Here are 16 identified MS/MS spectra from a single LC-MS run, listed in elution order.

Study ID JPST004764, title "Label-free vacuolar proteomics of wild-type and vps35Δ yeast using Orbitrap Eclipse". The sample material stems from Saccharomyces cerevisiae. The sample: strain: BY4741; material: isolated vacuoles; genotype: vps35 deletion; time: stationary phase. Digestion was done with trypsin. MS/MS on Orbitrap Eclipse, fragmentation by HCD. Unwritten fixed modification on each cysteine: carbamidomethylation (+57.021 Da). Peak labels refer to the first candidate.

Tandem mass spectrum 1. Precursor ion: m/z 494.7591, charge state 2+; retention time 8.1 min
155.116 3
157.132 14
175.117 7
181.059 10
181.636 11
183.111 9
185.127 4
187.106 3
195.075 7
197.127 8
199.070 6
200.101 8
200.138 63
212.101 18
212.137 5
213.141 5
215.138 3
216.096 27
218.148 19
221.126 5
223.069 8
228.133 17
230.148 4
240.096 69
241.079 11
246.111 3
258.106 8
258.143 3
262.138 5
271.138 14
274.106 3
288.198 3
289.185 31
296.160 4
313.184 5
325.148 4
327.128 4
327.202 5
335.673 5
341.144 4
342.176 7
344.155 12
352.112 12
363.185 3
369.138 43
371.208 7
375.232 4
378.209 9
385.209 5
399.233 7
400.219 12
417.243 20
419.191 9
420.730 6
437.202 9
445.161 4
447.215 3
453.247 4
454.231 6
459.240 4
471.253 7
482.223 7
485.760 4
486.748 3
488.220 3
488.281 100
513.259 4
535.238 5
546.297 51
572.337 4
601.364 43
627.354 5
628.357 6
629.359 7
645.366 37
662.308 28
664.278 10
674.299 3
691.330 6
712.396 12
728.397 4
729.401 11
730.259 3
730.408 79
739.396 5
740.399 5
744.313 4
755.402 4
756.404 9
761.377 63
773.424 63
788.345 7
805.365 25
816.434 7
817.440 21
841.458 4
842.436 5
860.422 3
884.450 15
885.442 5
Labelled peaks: 218.148: y2, 289.185: y3, 417.243: y4, 488.281: y5, 601.364: y6, 730.408: y7, 258.106: b2, 200.138: y2-H2O, 399.233: y4-H2O, 400.219: y4-NH3, 471.253: y5-NH3, 712.396: y7-H2O, 420.730: y8-H2O^2, 240.096: b2-H2O, 241.079: b2-NH3, 369.138: b3-H2O, 482.223: b4-H2O, 271.138: internal AQA, 313.184: internal IAQ, 342.176: internal AQAA
Proposed sequence: EQEIAQAAK isolated at M+1 - fairly confident, 90%
Residues the ladder does not order: E1-Q2, A8-K9
Likely interfering peptide: SQQVGNSIR, 2+, precursor 494.76. Ions: 175.117: y1, 216.096: b2, 344.155: b3, 375.232: y3, 546.297: y5, 645.366: y6, 773.424: y7

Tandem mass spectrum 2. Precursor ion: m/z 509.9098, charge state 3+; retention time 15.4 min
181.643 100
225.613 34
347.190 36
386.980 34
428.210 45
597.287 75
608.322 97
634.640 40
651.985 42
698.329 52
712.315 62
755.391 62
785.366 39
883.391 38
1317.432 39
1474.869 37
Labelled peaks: 347.190: y3, 597.287: y5, 698.329: y6, 785.366: y7, 428.210: b4
Proposed sequence: KDPSISDSTSYAEK - fairly confident, 90%
Mass error: -1.6 ppm; Protein match: Protein SFK1 (SFK1, P35735); Location: 98-111; Residues the ladder does not order: K1-S4, I5-D7, S10-Y11, A12-K14

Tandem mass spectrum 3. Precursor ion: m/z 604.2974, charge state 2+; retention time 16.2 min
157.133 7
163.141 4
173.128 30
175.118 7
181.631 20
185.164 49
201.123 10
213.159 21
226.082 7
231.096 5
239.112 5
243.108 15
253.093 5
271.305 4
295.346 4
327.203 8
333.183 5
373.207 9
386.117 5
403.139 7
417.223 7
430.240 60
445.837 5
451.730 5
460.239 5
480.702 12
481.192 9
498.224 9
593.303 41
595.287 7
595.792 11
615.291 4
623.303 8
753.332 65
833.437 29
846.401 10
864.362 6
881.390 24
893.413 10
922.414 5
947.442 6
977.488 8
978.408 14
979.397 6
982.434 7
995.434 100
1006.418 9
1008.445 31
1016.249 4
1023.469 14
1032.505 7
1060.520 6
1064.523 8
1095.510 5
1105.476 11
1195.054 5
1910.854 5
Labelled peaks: 175.118: y1, 430.240: y4, 593.303: y5, 753.332: y6, 881.390: y7, 995.434: y8, 498.224: y8^2, 213.159: b2, 327.203: b3, 615.291: b5, 864.362: y7-NH3, 978.408: y8-NH3, 185.164: a2, 595.287: precursor-H2O^2, 243.108: internal NQ, 403.139: internal NQC
Proposed sequence: LVNQCYPTGR - confident, 99%
Mass error: -1.1 ppm; Protein match: Protein EFR3 (EFR3, Q03653); Location: 16-25; Residues the ladder does not order: L1-V2, P7-G9

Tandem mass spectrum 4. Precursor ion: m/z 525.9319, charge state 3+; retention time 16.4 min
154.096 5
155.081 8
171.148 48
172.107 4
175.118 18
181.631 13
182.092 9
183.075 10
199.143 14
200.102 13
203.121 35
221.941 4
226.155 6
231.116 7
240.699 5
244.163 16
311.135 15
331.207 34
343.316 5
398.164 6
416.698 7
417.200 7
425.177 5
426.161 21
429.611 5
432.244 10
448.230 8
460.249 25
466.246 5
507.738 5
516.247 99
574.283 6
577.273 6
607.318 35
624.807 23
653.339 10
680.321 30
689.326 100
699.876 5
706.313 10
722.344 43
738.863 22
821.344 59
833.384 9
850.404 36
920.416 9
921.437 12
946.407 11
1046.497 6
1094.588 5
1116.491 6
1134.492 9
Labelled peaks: 244.163: y2, 432.244: y4, 466.246: y8^2, 1046.497: y9, 574.283: y10^2, 624.807: y11^2, 689.326: y12^2, 738.863: y13^2, 199.143: b2, 226.155: y2-H2O, 680.321: y12-H2O^2, 171.148: a2
Proposed sequence: VVETTDLDRDTSPK - confident, 99%
Mass error: -3.1 ppm; Protein match: Polyphosphoinositide phosphatase (FIG4, P42837); Location: 725-738; Residues the ladder does not order: L7-D10, T11-S12, P13-K14
Likely interfering peptide: MVDEEAMAR, 2+, precursor 526.23. Ions: 175.118: y1, 231.116: b2, 448.230: y4, 577.273: y5, 706.313: y6, 821.344: y7, 920.416: y8

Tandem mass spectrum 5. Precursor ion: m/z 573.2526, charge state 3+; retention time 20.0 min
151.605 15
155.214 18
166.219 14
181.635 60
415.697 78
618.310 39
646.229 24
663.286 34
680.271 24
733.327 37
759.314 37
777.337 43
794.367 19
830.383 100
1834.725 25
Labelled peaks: 618.310: y5, 733.327: y6, 830.383: y7, 415.697: y7^2, 646.229: b6, 759.314: b7
Proposed sequence: DKDDDGLEPDVENEK - fairly confident, 90%
Mass error: +1.9 ppm; Protein match: Chromatin structure-remodeling complex subunit RSC2 (RSC2, Q06488); Location: 843-857; Residues the ladder does not order: D1-G6, V11-K15

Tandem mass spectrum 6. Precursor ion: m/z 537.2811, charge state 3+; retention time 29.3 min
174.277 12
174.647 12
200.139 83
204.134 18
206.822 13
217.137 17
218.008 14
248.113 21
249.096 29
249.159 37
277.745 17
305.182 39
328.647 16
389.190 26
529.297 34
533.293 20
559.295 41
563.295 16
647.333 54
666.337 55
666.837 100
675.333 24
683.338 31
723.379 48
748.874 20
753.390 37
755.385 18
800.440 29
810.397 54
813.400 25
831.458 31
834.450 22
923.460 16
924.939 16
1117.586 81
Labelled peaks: 204.134: y2, 305.182: y3, 533.293: y5, 647.333: y6, 810.397: y7, 1117.586: y10, 559.295: y10^2, 800.440: b7, 683.338: y12-NH3^2, 200.139: a2
Proposed sequence: NLQHPPIYNLDTGK - fairly confident, 90%
Mass error: -2.8 ppm; Protein match: Probable phosphoglycerate mutase PMU1 (PMU1, P36069); Location: 264-277; Residues the ladder does not order: N1-H4, P5-I7, L10-D11, G13-K14

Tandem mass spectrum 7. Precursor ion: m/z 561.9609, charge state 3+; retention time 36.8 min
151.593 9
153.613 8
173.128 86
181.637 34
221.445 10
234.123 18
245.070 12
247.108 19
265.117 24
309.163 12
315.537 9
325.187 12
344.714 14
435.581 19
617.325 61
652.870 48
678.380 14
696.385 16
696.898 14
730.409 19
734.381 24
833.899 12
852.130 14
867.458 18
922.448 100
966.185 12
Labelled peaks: 617.325: y6, 309.163: y6^2, 730.409: y7, 652.870: y12^2, 435.581: y12^3, 696.385: y13^2, 265.117: a2, 325.187: internal PNL
Proposed sequence: EYSPNLIHLPTTNGK - fairly confident, 90%
Mass error: -1.1 ppm; Protein match: Fumarate reductase 2 (OSM1, P21375); Location: 241-255; Residues the ladder does not order: E1-Y2, P4-H8, P10-K15

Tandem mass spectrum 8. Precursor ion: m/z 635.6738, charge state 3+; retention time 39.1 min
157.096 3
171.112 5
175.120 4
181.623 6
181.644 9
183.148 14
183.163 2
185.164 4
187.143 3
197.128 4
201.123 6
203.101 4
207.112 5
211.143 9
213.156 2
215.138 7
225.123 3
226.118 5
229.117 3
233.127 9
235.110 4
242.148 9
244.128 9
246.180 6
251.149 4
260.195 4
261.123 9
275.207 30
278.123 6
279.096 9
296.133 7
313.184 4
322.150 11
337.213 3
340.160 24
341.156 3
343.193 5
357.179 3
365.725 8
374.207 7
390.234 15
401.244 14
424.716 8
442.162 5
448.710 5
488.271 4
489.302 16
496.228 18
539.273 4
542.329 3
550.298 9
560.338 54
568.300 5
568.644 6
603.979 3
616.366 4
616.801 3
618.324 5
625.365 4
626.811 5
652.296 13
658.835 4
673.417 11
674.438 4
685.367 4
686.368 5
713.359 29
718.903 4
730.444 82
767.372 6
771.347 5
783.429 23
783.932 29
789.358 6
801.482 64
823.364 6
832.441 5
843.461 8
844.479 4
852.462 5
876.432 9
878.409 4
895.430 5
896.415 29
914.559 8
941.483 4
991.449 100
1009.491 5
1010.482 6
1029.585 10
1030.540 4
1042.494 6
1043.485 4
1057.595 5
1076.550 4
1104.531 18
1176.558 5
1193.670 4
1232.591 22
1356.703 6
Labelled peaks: 275.207: y2, 390.234: y3, 489.302: y4, 560.338: y5, 673.417: y6, 337.213: y6^2, 730.444: y7, 365.725: y7^2, 801.482: y8, 401.244: y8^2, 914.559: y9, 1029.585: y10, 783.429: y14^2, 203.101: b2, 340.160: b3, 550.298: b5, 713.359: b6, 357.179: b6^2, 991.449: b8, 496.228: b8^2, 1104.531: b9, 1232.591: b11, 616.801: b11^2, 542.329: y5-H2O, 322.150: b3-H2O, 685.367: a6, 171.112: internal GI, 183.148: internal PL-CO, 201.123: internal DI-CO, 211.143: internal PL, 229.117: internal DI, 242.148: internal IAG, 244.128: internal DK, 279.096: internal YD, 313.184: internal AGIA, 374.207: internal PLY, 442.162: internal YYD, 652.296: internal PLYYD, 783.932: y14^2 isotope
Proposed sequence: TTHPLYYDIAGIAVDKK - confident, 99%
Mass error: -2.5 ppm; Protein match: Alpha-1,2-mannosyltransferase MNN2 (MNN2, P38069); Location: 299-315; Residues the ladder does not order: P4-L5

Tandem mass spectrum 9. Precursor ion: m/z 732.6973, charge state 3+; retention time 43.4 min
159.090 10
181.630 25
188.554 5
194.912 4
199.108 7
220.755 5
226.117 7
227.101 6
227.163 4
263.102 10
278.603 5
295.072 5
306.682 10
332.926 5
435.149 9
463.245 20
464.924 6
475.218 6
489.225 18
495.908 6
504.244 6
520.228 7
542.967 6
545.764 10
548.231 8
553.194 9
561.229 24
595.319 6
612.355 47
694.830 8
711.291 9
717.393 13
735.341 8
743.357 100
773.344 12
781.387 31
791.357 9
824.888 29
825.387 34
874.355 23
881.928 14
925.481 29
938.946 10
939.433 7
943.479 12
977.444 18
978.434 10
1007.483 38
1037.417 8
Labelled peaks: 781.387: y7, 1007.483: y9, 504.244: y9^2, 791.357: b7, 977.444: b8, 489.225: b8^2, 545.764: b9^2, 717.393: y7-CH4SO, 943.479: y9-CH4SO, 773.344: b7-H2O, 159.090: immonium W
Proposed sequence: NHHMASIWIVPEPGYAVM[Oxidation]K - fairly confident, 90%
Mass error: +2.0 ppm; Protein match: Ectonucleotide pyrophosphatase/phosphodiesterase 1 (NPP1, P25353); Location: 498-516; Residues the ladder does not order: N1-I7, P11-E12, P13-K19
Likely interfering peptide: GDFDLYPQGYDPTDPSRPR, 3+, precursor 732.67. Ions: 435.149: b4, 548.231: b5, 612.355: y5, 711.291: b6, 925.481: y8

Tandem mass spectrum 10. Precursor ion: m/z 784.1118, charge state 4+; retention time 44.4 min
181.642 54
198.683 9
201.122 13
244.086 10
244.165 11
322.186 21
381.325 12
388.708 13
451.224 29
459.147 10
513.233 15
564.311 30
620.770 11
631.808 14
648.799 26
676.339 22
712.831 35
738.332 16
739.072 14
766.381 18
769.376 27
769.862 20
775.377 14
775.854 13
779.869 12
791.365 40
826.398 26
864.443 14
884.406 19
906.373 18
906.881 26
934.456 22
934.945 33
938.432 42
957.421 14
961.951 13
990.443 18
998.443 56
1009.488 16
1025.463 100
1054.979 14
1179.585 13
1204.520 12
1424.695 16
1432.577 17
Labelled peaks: 676.339: y6, 791.365: y7, 938.432: y8, 1025.463: y9, 513.233: y9^2, 322.186: b3, 451.224: b4, 564.311: b5, 712.831: b12^2, 769.376: b13^2, 826.398: b14^2, 998.443: b17^2, 1054.979: b18^2, 201.122: internal IS, 459.147: internal NDND
Proposed sequence: IAHELPNAYHDYLNDNDISFDGSHFTK - fairly confident, 90%
Mass error: -1.0 ppm; Protein match: Late endosome and vacuole interface protein 11 (ENV11, P53246); Location: 725-751; Residues the ladder does not order: I1-H3, P6-Y12, D15-D17, G22-K27

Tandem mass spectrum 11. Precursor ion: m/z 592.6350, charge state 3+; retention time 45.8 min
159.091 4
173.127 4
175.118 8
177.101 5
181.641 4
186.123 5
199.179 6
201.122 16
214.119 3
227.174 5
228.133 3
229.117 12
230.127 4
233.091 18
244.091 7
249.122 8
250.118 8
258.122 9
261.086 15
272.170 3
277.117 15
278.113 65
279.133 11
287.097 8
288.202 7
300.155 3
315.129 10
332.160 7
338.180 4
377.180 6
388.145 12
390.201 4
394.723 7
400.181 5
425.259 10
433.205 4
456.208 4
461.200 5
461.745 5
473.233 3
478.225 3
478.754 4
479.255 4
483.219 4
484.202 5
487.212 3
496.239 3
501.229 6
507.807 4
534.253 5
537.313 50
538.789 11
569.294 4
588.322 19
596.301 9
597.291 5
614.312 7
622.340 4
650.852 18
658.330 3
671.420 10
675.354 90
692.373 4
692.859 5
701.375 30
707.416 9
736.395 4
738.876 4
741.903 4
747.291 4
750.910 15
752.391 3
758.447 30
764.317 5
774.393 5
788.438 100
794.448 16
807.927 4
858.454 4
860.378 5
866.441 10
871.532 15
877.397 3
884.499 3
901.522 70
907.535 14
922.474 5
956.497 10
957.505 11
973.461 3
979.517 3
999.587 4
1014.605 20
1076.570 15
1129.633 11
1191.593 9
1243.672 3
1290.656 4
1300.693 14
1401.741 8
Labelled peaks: 752.391: y6, 866.441: y7, 979.517: y8, 1076.570: y9, 538.789: y9^2, 1191.593: y10, 596.301: y10^2, 1290.656: y11, 738.876: y12^2, 774.393: y13^2, 229.117: b2, 300.155: b3, 201.122: a2, 159.091: immonium W
Proposed sequence: VEAWVDPLNFQDSKK - fairly confident, 90%
Mass error: -3.3 ppm; Protein match: Target of rapamycin complex 1 subunit KOG1 (KOG1, P38873); Location: 109-123; Residues the ladder does not order: V1-E2, F10-K15
Likely interfering peptide: YNVTGNDLLISYHIR, 3+, precursor 593.31. Ions: 175.118: y1, 278.113: b2, 288.202: y2, 377.180: b3, 425.259: y3, 478.225: b4, 588.322: y4, 675.354: y5, 764.317: b7, 788.438: y6, 877.397: b8, 901.522: y7, 1014.605: y8, 1129.633: y9, 1243.672: y10, 1300.693: y11, 1401.741: y12

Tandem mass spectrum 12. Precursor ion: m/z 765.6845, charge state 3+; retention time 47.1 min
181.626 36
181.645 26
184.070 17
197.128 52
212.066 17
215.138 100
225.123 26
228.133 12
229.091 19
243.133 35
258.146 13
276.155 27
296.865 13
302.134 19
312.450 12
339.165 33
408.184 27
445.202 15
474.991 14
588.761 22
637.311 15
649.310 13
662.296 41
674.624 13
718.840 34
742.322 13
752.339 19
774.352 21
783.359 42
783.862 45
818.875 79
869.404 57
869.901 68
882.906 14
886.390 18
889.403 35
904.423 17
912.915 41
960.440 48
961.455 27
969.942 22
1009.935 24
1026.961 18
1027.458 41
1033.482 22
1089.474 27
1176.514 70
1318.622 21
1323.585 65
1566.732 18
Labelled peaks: 276.155: y2, 637.311: y5, 752.339: y6, 889.403: y7, 445.202: y7^2, 960.440: y8, 1089.474: y9, 1176.514: y10, 588.761: y10^2, 1323.585: y11, 662.296: y11^2, 718.840: y12^2, 783.359: y13^2, 818.875: y14^2, 869.404: y15^2, 912.915: y16^2, 969.942: y17^2, 1026.961: y18^2, 243.133: b2, 258.146: y2-H2O, 774.352: y13-H2O^2, 225.123: b2-H2O, 339.165: b3-H2O, 215.138: a2, 228.133: internal LN, 229.091: internal NN, 302.134: internal TAE, 783.862: y13^2 isotope, 869.901: y15^2 isotope, 1027.458: y18^2 isotope
Proposed sequence: ELNNSTAEIFSEAHDDFVEK - confident, 99%
Mass error: -1.0 ppm; Protein match: Phospholipid-transporting ATPase DRS2 (DRS2, P39524); Location: 278-297; Residues the ladder does not order: E1-L2, D16-V18, E19-K20

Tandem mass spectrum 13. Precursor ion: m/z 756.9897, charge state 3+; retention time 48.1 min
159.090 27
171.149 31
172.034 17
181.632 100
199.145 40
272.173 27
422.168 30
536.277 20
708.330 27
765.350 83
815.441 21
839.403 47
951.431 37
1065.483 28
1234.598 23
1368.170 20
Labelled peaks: 272.173: y2, 536.277: y4, 708.330: y6, 765.350: y7, 951.431: y8, 1065.483: y9, 422.168: internal YSGN, 159.090: immonium W
Proposed sequence: GGDGYIGYSGNYNWGGDTYPR - fairly confident, 90%
Mass error: -1.6 ppm; Protein match: Ribonuclease T2-like (RNY1, Q02933); Location: 386-406; Residues the ladder does not order: G1-Y12, G16-D17, T18-Y19, P20-R21

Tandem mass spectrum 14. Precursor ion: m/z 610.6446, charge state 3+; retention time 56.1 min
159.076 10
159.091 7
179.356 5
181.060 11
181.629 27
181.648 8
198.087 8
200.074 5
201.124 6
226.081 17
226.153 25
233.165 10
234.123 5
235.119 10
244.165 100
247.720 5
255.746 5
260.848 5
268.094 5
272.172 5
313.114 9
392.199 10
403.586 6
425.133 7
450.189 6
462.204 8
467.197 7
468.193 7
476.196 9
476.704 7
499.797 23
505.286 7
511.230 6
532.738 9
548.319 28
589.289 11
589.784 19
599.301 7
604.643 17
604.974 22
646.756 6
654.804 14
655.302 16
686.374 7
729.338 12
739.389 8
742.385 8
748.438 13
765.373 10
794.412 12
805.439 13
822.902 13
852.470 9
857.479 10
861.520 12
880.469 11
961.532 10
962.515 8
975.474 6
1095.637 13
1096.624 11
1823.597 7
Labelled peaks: 244.165: y2, 748.438: y6, 861.520: y7, 499.797: y8^2, 1095.637: y9, 548.319: y9^2, 686.374: y11^2, 794.412: y13^2, 226.153: y2-H2O, 742.385: y12-NH3^2, 226.081: b2-NH3, 313.114: b3-NH3, 476.196: b8-H2O^2, 532.738: b9-H2O^2, 589.289: b10-H2O^2, 654.804: b11-H2O^2, 604.643: precursor-H2O^3, 604.974: precursor-NH3^3, 235.119: internal PH, 392.199: internal IMF, 511.230: internal EFPH, 739.389: internal PHIIMF, 655.302: b11-H2O^2 isotope
Proposed sequence: QNSEEFPHIIMFIPK - confident, 99%
Mass error: -3.4 ppm; Protein match: Sterol esterase 2 (YEH2, Q07950); Location: 464-478; Residues the ladder does not order: Q1-N2, S3-E4, E5-F6, I10-I13, P14-K15

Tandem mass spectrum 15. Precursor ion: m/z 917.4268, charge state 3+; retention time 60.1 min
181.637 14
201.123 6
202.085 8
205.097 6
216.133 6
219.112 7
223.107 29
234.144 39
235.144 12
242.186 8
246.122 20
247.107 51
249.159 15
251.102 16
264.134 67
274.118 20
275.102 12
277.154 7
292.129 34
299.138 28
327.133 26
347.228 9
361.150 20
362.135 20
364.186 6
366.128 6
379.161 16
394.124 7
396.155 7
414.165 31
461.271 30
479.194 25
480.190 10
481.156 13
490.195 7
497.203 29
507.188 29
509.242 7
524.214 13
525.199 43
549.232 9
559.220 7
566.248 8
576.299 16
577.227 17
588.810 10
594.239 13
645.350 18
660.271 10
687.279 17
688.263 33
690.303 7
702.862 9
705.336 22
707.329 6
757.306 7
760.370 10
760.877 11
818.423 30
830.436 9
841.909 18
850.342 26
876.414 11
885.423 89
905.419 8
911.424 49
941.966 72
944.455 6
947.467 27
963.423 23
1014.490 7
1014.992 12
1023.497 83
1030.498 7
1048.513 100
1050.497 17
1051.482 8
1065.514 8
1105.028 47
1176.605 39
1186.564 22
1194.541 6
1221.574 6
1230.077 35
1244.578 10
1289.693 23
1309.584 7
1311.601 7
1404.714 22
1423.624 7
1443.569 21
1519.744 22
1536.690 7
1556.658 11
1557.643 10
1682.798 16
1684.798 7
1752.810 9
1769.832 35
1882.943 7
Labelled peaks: 234.144: y2, 347.228: y3, 461.271: y4, 576.299: y5, 705.336: y6, 818.423: y7, 947.467: y8, 1048.513: y9, 1176.605: y10, 588.810: y10^2, 1289.693: y11, 645.350: y11^2, 1404.714: y12, 702.862: y12^2, 1519.744: y13, 760.370: y13^2, 1682.798: y14, 841.909: y14^2, 1769.832: y15, 885.423: y15^2, 941.966: y16^2, 1023.497: y17^2, 1105.028: y18^2, 1186.564: y19^2, 1230.077: y20^2, 1311.601: y21^2, 292.129: b2, 379.161: b3, 216.133: y2-H2O, 1030.498: y9-H2O, 1752.810: y15-NH3, 876.414: y15-H2O^2, 1014.490: y17-H2O^2, 1014.992: y17-NH3^2, 1221.574: y20-NH3^2, 274.118: b2-H2O, 275.102: b2-NH3, 361.150: b3-H2O, 362.135: b3-NH3, 524.214: b4-H2O, 525.199: b4-NH3, 687.279: b5-H2O, 688.263: b5-NH3, 850.342: b6-H2O, 963.423: b7-H2O, 1443.569: b11-H2O, 1556.658: b12-H2O, 1557.643: b12-NH3, 264.134: a2, 911.424: precursor-H2O^3, 201.123: internal IS, 223.107: internal YS-CO, 242.186: internal LK, 249.159: internal YI-CO, 251.102: internal YS, 277.154: internal YI, 299.138: internal YY-CO, 327.133: internal YY, 364.186: internal YIS, 366.128: internal SYD, 394.124: internal YDD, 396.155: internal YSY-H2O, 414.165: internal YSY, 481.156: internal SYDD, 490.195: internal YYY, 577.227: internal YSYY, 760.877: y13^2 isotope
Proposed sequence: QYSYYYISYDDLKTELEDNLSK - confident, 99%
Mass error: -2.2 ppm; Protein match: Vacuolar transporter chaperone complex subunit 4 (VTC4, P47075); Location: 14-35; Residues the ladder does not order: S21-K22

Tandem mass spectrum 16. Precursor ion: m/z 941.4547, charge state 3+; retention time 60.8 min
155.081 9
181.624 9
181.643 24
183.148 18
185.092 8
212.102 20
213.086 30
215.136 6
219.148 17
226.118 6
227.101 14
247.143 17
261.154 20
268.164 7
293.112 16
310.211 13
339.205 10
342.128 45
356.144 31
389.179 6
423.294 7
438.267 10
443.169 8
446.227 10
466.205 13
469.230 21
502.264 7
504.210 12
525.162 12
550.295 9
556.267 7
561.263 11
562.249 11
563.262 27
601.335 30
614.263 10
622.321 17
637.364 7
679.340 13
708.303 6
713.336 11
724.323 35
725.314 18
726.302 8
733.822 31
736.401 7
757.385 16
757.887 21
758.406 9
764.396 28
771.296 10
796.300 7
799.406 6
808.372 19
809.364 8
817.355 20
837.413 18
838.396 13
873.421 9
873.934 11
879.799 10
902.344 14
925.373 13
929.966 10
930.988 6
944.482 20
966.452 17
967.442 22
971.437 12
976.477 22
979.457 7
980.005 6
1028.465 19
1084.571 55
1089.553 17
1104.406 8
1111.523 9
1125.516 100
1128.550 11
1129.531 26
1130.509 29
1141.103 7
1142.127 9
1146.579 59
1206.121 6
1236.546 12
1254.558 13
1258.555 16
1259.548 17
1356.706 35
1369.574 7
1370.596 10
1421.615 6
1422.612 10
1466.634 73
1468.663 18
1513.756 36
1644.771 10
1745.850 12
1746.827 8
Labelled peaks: 550.295: y4, 679.340: y5, 808.372: y6, 971.437: y7, 1028.465: y8, 1125.516: y9, 563.262: y9^2, 1254.558: y10, 1369.574: y11, 1466.634: y12, 733.822: y12^2, 1111.523: y19^2, 389.179: b3, 502.264: b4, 601.335: b5, 764.396: b6, 976.477: b8, 1089.553: b9, 1146.579: b10, 1356.706: b12, 1236.546: y10-H2O, 725.314: y12-NH3^2, 736.401: a6, 268.164: internal LGP, 342.128: internal PDE, 438.267: internal PQLV
Proposed sequence: YPQLVYPDLGPLPDEPGYEEFQQK - confident, 99%
Mass error: -2.3 ppm; Protein match: Chromatin structure-remodeling complex subunit RSC2 (RSC2, Q06488); Location: 125-148; Residues the ladder does not order: Y1-Q3, P7-D8, P11-L12, F21-K24
Likely interfering peptide: VFMDYDMMASPNYEYEIYDANNK, 3+, precursor 941.72. Ions: 247.143: b2, 261.154: y2, 561.263: y5, 724.323: y6, 771.296: b6, 966.452: y8, 1258.555: y10, 1421.615: y11